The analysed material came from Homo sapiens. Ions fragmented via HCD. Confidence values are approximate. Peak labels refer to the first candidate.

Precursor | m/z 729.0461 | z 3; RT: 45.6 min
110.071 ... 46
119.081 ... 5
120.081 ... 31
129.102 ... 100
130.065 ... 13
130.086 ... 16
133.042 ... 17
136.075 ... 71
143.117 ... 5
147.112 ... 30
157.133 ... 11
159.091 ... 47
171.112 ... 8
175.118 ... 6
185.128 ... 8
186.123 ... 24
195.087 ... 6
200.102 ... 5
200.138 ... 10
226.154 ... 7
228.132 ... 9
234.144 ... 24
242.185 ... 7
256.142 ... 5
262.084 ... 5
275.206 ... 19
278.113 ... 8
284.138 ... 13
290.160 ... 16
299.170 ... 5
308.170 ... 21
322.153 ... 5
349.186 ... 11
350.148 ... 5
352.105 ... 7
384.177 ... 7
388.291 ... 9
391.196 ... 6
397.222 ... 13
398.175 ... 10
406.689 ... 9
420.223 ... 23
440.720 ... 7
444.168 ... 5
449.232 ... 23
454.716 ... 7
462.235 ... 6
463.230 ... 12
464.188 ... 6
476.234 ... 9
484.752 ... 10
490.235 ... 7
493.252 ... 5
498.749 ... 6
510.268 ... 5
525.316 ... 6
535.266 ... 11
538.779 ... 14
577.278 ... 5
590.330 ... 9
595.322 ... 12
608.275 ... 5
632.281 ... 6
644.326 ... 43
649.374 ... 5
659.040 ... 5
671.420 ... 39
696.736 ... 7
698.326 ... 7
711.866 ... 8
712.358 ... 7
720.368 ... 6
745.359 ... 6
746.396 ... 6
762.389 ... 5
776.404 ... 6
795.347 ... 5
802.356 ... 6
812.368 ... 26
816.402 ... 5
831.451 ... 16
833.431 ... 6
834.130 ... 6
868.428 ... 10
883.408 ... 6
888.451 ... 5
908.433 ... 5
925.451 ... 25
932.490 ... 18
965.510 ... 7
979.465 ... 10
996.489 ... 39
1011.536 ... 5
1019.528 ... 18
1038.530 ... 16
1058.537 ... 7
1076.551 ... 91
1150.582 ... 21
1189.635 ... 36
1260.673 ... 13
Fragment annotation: 129.10 is y1-H2O; 1076.55 is y9; 136.08 is imm Y; 159.09 is imm W; 996.49 is b8; 671.42 is y5; 1189.64 is y10; 147.11 is y1; 812.37 is b6; 925.45 is b7; 186.12 is internal GK; 275.21 is y2; 1019.53 is y8; 932.49 is y7; 133.04 is imm C(cam); 831.45 is y6; 130.09 is y1-NH3; 538.78 is y9^2; 284.14 is internal PW; 1260.67 is y11; 397.22 is internal PWL; 595.32 is y10^2; 463.23 is b7^2; 157.13 is internal LA-CO; 349.19 is b3; 535.27 is b4; 979.47 is b8-NH3; 398.18 is b6-NH3^2; 200.14 is internal NL-CO; 388.29 is y3; 228.13 is internal NL; 406.69 is b6^2; 278.11 is internal YN; 185.13 is internal LA; 171.11 is internal IG; 454.72 is b7-NH3^2; 698.33 is b5; 242.19 is internal LK; 490.24 is b8-NH3^2; 1058.54 is y9-H2O; 525.32 is internal PWLK; 462.24 is internal YNLA; 498.75 is b8^2; 464.19 is internal WYN; 391.20 is internal YNL; 256.14 is internal PW-CO; 444.17 is internal C[+57.0215]PW; 143.12 is internal IG-CO; 299.17 is internal NLA; 1011.54 is y17^2; 795.35 is b6-NH3; 350.15 is internal WY; 262.08 is internal TC[+57.0215]; 908.43 is b7-NH3; 577.28 is internal WYNL; 322.15 is internal WY-CO; 510.27 is y8^2
Rank 1: YGKWYNLAIGSTC[+57.0215]PWLKK
Est. probability: 0.99
Chemical formula: C104H153N25O25S
Calculated mass: 2184.1190 Da
Precursor error: -1.2 ppm
Intensity explained: 66%
Cleavages seen: 15 of 17
Source protein: Protein AMBP (AMBP, P02760)
Residues the ladder does not order: G2-K3, P14-W15